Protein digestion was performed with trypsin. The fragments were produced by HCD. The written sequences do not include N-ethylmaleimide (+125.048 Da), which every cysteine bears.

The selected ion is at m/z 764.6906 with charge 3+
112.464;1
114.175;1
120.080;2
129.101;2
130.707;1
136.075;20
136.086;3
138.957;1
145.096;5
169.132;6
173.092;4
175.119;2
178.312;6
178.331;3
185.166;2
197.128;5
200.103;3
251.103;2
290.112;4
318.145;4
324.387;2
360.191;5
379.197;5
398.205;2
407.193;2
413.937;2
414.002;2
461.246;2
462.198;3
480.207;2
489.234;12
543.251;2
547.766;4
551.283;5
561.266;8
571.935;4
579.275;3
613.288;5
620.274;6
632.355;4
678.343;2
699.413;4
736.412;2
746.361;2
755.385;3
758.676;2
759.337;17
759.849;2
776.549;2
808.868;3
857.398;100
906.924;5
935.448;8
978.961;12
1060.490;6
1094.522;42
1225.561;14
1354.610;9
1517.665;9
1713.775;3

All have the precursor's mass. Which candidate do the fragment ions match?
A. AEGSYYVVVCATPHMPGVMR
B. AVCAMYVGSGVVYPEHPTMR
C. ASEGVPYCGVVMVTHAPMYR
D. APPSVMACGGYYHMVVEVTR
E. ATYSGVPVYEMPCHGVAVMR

Chosen: E (ATYSGVPVYEMPCHGVAVMR).

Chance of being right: 0.99
Peak identities:
imm Y: 136.075
a2: 145.096
int. VP-CO: 169.132
b2: 173.092
y1: 175.119
int. VP: 197.128
int. YS: 251.103
b3-H2O: 318.145
int. PVY: 360.191
int. YSGV: 407.193
b5-H2O: 462.198
b5: 480.207
int. PVYE: 489.234
y9 2+: 547.766
a6: 551.283
b6-H2O: 561.266
b6: 579.275
y10 2+: 613.288
int. PVYEM: 620.274
y6: 632.355
prec-H2O 3+: 758.676
y12 2+: 759.337
y13 2+: 808.868
y14 2+: 857.398
y15 2+: 906.924
y16 2+: 935.448
y17 2+: 978.961
y18 2+: 1060.490
y9: 1094.522
y10: 1225.561
y11: 1354.610
y12: 1517.665
y14: 1713.775